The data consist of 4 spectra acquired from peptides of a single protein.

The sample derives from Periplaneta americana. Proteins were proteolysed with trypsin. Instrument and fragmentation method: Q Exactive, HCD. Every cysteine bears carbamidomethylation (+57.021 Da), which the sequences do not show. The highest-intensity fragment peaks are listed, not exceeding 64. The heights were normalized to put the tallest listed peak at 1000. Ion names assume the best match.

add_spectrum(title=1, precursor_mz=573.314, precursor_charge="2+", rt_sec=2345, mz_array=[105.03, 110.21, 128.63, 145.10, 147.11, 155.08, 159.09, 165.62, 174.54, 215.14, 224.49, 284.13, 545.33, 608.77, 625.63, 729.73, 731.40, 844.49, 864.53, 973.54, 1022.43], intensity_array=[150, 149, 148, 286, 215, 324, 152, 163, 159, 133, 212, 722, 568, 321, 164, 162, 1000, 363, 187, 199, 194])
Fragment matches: 147.11 [y1]; 545.33 [y5]; 731.40 [y6]; 844.49 [y7]; 973.54 [y8]; 155.08 [b2-H2O]; 284.13 [b3-H2O]; 145.10 [a2]; 159.09 [immonium W]
Putative peptide: ATELWDAIVK
Match confidence: almost certain

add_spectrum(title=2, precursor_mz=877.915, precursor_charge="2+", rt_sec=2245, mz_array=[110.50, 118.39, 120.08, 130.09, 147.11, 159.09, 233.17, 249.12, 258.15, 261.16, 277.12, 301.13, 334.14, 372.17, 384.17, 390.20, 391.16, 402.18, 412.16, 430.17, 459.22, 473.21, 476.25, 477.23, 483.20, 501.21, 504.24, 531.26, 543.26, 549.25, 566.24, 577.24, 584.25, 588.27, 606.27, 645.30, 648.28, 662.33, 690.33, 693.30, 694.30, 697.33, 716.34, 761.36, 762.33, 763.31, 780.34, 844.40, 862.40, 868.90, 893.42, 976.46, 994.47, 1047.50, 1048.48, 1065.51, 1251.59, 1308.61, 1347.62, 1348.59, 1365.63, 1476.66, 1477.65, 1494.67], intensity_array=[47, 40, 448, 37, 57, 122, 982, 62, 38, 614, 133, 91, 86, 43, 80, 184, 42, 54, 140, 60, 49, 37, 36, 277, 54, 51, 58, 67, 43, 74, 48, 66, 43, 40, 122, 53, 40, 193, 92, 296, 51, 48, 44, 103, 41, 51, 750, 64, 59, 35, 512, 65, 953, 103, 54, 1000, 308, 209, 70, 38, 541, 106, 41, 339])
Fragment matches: 147.11 [y1]; 477.23 [y4]; 606.27 [y5]; 693.30 [y6]; 780.34 [y7]; 893.42 [y8]; 994.47 [y9]; 1065.51 [y10]; 1251.59 [y11]; 1308.61 [y12]; 1494.67 [y14]; 261.16 [b2]; 390.20 [b3]; 690.33 [b6]; 761.36 [b7]; 1365.63 [b13]; 130.09 [y1-NH3]; 258.15 [y2-H2O]; 459.22 [y4-H2O]; 762.33 [y7-H2O]; 763.31 [y7-NH3]; 976.46 [y9-H2O]; 1047.50 [y10-H2O]; 1048.48 [y10-NH3]; 1348.59 [y13-NH3]; 1476.66 [y14-H2O]; 1477.65 [y14-NH3]; 844.40 [b8-H2O]; 1347.62 [b13-H2O]; 233.17 [a2]; 662.33 [a6]; 249.12 [FE-CO internal]; 277.12 [FE internal]; 301.13 [GGW internal]; 334.14 [FEG internal]; 372.17 [GGWA internal]; 391.16 [FEGG internal]; 430.17 [EGGW internal]; 120.08 [immonium F]; 159.09 [immonium W]
Putative peptide: LFEGGWATLSSESNEK
Match confidence: almost certain

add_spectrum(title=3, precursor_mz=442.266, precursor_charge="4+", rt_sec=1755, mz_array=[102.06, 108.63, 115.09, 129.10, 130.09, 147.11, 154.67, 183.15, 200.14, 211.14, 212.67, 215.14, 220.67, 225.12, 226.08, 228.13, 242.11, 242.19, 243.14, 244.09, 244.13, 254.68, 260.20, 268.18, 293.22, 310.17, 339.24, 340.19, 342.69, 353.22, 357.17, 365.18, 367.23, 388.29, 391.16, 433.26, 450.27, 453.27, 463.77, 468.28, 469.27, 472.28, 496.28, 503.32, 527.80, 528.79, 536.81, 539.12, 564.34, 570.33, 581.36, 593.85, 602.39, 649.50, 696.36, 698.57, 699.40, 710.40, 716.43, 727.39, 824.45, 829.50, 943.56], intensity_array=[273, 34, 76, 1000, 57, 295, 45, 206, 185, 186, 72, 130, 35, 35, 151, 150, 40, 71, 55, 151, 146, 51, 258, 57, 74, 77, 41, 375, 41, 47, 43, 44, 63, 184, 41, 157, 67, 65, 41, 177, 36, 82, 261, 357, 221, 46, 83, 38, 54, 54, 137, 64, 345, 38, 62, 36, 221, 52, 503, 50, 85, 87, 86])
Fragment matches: 147.11 [y1]; 260.20 [y2]; 388.29 [y3]; 503.32 [y4]; 602.39 [y5]; 716.43 [y6]; 829.50 [y7]; 943.56 [y8]; 472.28 [y8²⁺]; 536.81 [y9²⁺]; 242.19 [b2]; 339.24 [b3]; 581.36 [b5]; 469.27 [b8²⁺]; 129.10 [y1-H2O]; 130.09 [y1-NH3]; 699.40 [y6-NH3]; 463.77 [y8-NH3²⁺]; 527.80 [y9-H2O²⁺]; 564.34 [b5-NH3]; 340.19 [PLE internal]; 357.17 [IEN internal]; 453.27 [PLEI internal]; 468.28 [KPLE internal]; 696.36 [PLEIEN internal]; 102.06 [immonium E]
Putative peptide: IKPLEIENLNVDKLK
Match confidence: almost certain

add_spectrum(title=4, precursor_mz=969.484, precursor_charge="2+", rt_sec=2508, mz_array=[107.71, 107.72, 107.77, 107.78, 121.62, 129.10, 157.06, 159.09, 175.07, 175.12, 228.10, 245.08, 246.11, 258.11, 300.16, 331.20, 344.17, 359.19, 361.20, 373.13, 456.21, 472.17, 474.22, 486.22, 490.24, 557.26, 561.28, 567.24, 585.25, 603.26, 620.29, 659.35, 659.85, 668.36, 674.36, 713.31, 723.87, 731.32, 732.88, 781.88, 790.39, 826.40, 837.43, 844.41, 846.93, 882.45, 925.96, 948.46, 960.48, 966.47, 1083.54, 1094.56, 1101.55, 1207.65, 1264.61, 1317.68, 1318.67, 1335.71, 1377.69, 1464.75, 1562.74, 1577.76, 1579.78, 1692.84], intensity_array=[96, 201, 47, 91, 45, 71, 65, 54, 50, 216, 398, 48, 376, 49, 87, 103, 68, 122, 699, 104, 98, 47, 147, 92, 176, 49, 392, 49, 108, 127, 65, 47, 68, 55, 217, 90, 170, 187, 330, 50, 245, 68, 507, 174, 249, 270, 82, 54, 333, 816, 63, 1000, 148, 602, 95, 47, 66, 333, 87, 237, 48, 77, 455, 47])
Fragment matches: 175.12 [y1]; 361.20 [y2]; 490.24 [y3]; 561.28 [y4]; 674.36 [y5]; 837.43 [y6]; 966.47 [y7]; 1094.56 [y8]; 1207.65 [y9]; 1335.71 [y10]; 668.36 [y10²⁺]; 1464.75 [y11]; 732.88 [y11²⁺]; 1579.78 [y12]; 790.39 [y12²⁺]; 846.93 [y13²⁺]; 882.45 [y14²⁺]; 925.96 [y15²⁺]; 175.07 [b2]; 246.11 [b3]; 359.19 [b4]; 474.22 [b5]; 603.26 [b6]; 731.32 [b7]; 844.41 [b8]; 1101.55 [b10]; 1264.61 [b11]; 1377.69 [b12]; 1577.76 [b14]; 344.17 [y2-NH3]; 948.46 [y7-H2O]; 1318.67 [y10-NH3]; 659.35 [y10-H2O²⁺]; 659.85 [y10-NH3²⁺]; 723.87 [y11-H2O²⁺]; 1562.74 [y12-NH3]; 781.88 [y12-NH3²⁺]; 157.06 [b2-H2O]; 228.10 [b3-H2O]; 456.21 [b5-H2O]; 585.25 [b6-H2O]; 713.31 [b7-H2O]; 826.40 [b8-H2O]; 1083.54 [b10-H2O]; 331.20 [a4]; 960.48 [prec-H2O²⁺]; 245.08 [DE internal]; 258.11 [EQ internal]; 300.16 [ALD internal]; 373.13 [DEQ internal]; 486.22 [LDEQ internal]; 159.09 [immonium W]
Putative peptide: SSALDEQLKEYIAEWR
Match confidence: almost certain

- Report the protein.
  Troponin T (TNT, Q9XZ71).

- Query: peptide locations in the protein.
  SSALDEQLKEYIAEWR (43-58), IKPLEIENLNVDKLK (181-195), ATELWDAIVK (198-207), LFEGGWATLSSESNEK (280-295).

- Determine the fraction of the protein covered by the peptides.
  15% coverage, from 57 of 384 residues.